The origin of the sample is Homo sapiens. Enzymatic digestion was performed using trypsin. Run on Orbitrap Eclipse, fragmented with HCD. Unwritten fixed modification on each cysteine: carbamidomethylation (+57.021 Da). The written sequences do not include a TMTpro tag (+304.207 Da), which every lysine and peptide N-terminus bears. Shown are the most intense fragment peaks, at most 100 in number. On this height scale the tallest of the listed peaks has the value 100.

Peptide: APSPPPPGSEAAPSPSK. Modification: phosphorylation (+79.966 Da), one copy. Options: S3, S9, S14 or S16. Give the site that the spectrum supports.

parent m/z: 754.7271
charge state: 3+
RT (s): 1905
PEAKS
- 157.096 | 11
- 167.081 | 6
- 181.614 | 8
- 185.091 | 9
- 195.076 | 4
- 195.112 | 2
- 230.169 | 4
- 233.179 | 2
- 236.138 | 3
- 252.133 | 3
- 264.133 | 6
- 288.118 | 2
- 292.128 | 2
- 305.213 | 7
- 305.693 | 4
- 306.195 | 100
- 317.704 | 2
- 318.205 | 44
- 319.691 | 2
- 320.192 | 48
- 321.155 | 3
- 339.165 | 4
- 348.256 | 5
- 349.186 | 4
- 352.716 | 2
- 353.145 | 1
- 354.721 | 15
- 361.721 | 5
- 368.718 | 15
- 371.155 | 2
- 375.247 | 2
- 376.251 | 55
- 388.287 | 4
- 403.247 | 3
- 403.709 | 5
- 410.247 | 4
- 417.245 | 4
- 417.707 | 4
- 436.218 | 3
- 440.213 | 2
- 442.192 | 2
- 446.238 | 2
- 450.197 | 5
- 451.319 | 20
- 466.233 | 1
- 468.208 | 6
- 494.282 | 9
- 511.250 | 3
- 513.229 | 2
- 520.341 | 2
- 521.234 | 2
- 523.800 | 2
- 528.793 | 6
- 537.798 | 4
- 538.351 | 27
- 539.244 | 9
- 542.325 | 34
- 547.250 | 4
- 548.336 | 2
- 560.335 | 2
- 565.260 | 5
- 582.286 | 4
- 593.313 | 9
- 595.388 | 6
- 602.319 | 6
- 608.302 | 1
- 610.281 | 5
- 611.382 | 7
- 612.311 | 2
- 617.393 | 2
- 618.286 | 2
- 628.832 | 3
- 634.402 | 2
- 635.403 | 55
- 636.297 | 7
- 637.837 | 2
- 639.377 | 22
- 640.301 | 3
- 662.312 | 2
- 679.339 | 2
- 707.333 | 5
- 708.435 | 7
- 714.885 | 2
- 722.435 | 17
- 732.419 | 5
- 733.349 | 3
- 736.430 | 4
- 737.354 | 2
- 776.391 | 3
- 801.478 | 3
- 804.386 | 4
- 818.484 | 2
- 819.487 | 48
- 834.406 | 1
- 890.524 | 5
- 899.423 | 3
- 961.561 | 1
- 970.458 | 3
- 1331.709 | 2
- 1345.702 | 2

Compatible with b3 at 640.301, y12^2 at 714.885 and b4 at 737.354: S3. Not compatible: S9. Evidence: y4^2 at 361.721, y4 at 722.435 and y5 at 819.487. Fits S3. Does not fit S14. Take y3^2 at 318.205, y3 at 635.403 and y5 at 819.487: this evidence fits S3 and not S16. S3 is the site: APS[Phospho]PPPPGSEAAPSPSK.

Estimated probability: 99%
Fragment annotation: internal PS-28 157.096, internal PS-18 167.081, internal PS 185.091, internal PP 195.112, internal PPG 252.133, internal SEA 288.118, tag ion 305.213, y3^2 318.205, internal PPGS 339.165, a1 348.256, internal PPPG 349.186, y4-18^2 352.716, y4^2 361.721, internal PGSE 371.155, b1 376.251, y5^2 410.247, internal PPPGS 436.218, internal PGSEA 442.192, internal PPPPG 446.238, y1 451.319, internal PPGSE 468.208, internal PGSEAA 513.229, y2-18 520.341, y2 538.351, internal PPGSEA 539.244, b3-98 542.325, internal PPPGSE 565.260, a3 612.311, y3-18 617.393, y3 635.403, b4-98 639.377, b3 640.301, y12^2 714.885, y4 722.435, b5-98 736.430, b4 737.354, y5-18 801.478, y5 819.487, b5 834.406, y6 890.524, y7 961.561, y11 1331.709, b12-98 1345.702